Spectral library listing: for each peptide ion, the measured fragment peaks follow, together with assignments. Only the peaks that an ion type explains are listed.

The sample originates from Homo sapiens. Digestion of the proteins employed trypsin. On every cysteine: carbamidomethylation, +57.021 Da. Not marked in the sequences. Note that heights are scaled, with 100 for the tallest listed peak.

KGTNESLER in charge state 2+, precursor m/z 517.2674
905.431, 100 [y8] | 175.119, 44 [y1] | 848.411, 26 [y7] | 747.362, 18 [y6] | 887.418, 16 [y8-H2O] | 504.277, 13 [y4]
633.317, 11 [y5] | 169.097, 8 [b2-NH3] | 158.092, 6 [y1-NH3] | 186.124, 5 [b2] | 157.109, 5 [y1-H2O]
How sure: 99%

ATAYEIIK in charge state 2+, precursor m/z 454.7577
147.113, 100 [y1] | 908.511, 41 [parent] | 502.324, 32 [y4] | 260.196, 30 [y2] | 649.319, 28 [b6] | 536.239, 15 [b5]
373.280, 14 [y3]
How sure: 95%